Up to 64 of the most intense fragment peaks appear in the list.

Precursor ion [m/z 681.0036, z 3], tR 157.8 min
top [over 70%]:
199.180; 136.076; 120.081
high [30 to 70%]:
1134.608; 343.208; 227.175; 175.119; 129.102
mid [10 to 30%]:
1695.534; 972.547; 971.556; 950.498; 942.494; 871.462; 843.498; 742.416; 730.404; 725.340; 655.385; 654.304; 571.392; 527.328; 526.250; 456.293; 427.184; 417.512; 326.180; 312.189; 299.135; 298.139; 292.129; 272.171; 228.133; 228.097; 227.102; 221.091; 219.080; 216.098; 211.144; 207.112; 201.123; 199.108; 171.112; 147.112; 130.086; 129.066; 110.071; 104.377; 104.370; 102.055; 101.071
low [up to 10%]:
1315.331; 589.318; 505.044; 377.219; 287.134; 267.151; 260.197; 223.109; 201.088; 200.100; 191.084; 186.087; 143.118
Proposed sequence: GAPEAEVQAVM(ox)AESQALPAR
Probability correct: 0.98
PTMs: oxidation on M11 | Elemental formula: C85H141N25O31S | Calculated mass: 2039.9946 Da | Bond coverage: 10 of 19 | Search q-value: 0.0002 | Order not fixed by the main ion series: G1-A2, P3-V7, Q8-M11, P18-A19
Matched peaks:
  175.119 y(1)
  343.208 y(3)
  456.293 y(4)
  527.328 y(5)
  655.385 y(6)
  742.416 y(7)
  871.462 y(8)
  942.494 y(9)
  129.066 b(2)
  654.304 b(7)
  326.180 y(3)-NH3
  101.071 a(2)
  287.134 int SQA
  298.139 int APE
  427.184 int PEAE
  526.250 int PEAEV
  102.055 Imm-E

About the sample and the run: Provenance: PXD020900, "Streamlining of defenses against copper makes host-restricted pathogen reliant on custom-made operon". The analysed material came from Bordetella bronchiseptica. Recorded for this sample: material: cells; medium: Stainer-Scholte medium. Cleaved with trypsin. What were the spectra measured on? Q Exactive.